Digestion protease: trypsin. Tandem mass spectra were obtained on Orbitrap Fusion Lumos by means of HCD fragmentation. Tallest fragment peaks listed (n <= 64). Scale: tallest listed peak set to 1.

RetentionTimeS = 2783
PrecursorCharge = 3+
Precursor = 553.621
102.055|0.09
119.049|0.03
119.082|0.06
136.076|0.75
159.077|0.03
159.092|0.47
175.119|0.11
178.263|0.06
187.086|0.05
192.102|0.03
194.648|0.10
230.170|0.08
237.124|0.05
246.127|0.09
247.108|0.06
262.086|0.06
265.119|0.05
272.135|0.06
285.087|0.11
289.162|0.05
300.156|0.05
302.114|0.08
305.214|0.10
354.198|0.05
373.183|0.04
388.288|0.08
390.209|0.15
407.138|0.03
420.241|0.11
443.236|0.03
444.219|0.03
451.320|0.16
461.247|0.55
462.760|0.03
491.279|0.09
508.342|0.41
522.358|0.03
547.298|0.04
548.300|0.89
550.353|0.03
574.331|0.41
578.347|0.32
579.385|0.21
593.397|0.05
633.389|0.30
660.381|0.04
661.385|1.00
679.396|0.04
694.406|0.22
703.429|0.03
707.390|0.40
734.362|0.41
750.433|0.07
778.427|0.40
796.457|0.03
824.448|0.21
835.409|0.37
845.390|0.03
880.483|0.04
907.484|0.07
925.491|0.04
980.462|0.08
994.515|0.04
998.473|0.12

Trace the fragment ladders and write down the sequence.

The precursor is at m/z 553.621, its charge is 3+, and its neutral mass is 1657.841 Da.

With water plus a proton (19.018) as the starting point, the y ladder from the C-terminus reads:
y1 175.119: +156.101 = R
y2 289.162: +114.043 = N
y3 390.209: +101.047 = T
y4 461.247: +71.038 = A
y5 574.331: +113.084 = L/I
y6 734.362: +160.031 = C(+57.02)
y7 835.409: +101.047 = T
y8 998.473: +163.064 = Y
Going from the last y ion to the whole peptide (MH+): 660.38 = a stretch of undetermined residues

b ladder (N-terminus first), start = proton (1.007):
b1 420.241: +419.234 = D with the terminal +304.21
b2 491.279: +71.038 = A
b3 548.300: +57.021 = G
b4 661.385: +113.085 = L/I
b5 824.448: +163.063 = Y
b6 925.491: +101.043 = T

The match is the peptide (+304.21)-DAGIYTC(+57.02)IATNR. Its calculated mass is 1657.842 Da. The mass differences alone cannot distinguish L from I.

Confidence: 0.99
Identified fragments: imm(Y) (136.076), y1+ (175.119), internal YT-CO (237.124), internal YT-H2O (247.108), internal TC(+57.02) (262.086), internal YT (265.119), y2-NH3+ (272.135), y2+ (289.162), cleaved tag (305.214), y3-NH3+ (373.183), y3+ (390.209), b1+ (420.241), y4-H2O+ (443.236), y4-NH3+ (444.219), y4+ (461.247), b2+ (491.279), b3+ (548.300), y5+ (574.331), a4+ (633.389), b4+ (661.385), y6+ (734.362), a5+ (796.457), b5+ (824.448), y7+ (835.409), b6-H2O+ (907.484), b6+ (925.491), y8-H2O+ (980.462), y8+ (998.473)